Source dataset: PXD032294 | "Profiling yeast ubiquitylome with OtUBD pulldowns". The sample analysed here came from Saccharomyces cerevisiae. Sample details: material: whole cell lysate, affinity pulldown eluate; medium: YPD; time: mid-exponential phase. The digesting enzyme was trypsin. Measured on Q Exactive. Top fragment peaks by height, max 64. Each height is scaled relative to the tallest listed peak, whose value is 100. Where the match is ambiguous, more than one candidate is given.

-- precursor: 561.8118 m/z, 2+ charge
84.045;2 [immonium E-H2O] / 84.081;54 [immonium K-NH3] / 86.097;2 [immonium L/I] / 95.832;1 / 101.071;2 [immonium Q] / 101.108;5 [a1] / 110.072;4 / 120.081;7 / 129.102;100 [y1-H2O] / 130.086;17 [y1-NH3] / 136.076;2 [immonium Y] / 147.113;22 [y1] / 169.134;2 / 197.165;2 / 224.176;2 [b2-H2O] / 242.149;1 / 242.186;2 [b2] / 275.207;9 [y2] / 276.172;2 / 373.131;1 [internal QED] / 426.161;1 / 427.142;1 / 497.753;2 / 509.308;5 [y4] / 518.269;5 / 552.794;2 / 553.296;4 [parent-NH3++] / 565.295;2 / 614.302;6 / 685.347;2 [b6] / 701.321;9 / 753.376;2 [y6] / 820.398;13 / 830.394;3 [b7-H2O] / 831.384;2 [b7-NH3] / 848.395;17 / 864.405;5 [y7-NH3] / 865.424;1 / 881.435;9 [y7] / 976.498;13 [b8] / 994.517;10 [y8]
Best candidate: KLQEDAYKK (confidence 99%)
Formula: C50H83N13O16
Calculated monoisotopic mass: 1121.6081 Da
Error: +0.9 ppm
Explained intensity: 78%
Bonds covered: 7 of 8
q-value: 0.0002
Source protein: UBX domain-containing protein 2 (UBX2, Q04228)
Location: 373-381
Protein's organism: Saccharomyces cerevisiae
Order not shown by the fragments: E4-D5